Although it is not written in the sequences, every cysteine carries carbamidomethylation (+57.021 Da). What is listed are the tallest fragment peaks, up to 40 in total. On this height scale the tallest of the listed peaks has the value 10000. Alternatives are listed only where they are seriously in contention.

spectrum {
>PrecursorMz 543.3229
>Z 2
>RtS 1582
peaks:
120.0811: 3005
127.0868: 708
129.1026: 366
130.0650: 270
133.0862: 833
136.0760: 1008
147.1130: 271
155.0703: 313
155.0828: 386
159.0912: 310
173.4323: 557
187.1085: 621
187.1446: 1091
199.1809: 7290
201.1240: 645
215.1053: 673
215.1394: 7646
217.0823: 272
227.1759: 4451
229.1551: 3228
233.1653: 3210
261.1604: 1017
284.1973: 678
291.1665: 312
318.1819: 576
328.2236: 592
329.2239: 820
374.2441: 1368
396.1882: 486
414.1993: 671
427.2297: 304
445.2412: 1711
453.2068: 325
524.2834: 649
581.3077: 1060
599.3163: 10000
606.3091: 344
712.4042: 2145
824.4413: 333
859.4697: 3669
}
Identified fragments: 599.3163 y7; 199.1809 a2; 227.1759 b2; 859.4697 y9; 233.1653 internal-IF-CO; 120.0811 immonium F; 712.4042 y8; 445.2412 y5; 374.2441 b3; 581.3077 y7-H2O; 261.1604 internal-IF; 127.0868 internal-GP-CO; 524.2834 y6-H2O; 187.1085 y2-NH3; 318.1819 internal-FIG; 396.1882 internal-PPGSG; 155.0828 internal-GP; 129.1026 y1-H2O; 291.1665 y3; 427.2297 y5-H2O; 147.1130 y1
Top candidate: LIFIGPPGSGK - 0.99
Mods: none; Mass error: +2.9 ppm; Bonds covered: 6 of 10; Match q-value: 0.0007; Residues the ladder does not order: G5-P6, P7-G8, S9-G10

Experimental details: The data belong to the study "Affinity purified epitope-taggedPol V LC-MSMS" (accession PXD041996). The material is from Arabidopsis thaliana. Conditions of this sample: strain: T87 cell line; material: cultured cells; genotype: stably expressing 3xFLAG-10xHis-NRPE1 and GFP; extract: anti-FLAG affinity purified Pol V complex; medium: JPL3 medium. Proteolysis: trypsin. Instrument: Q Exactive, HCD.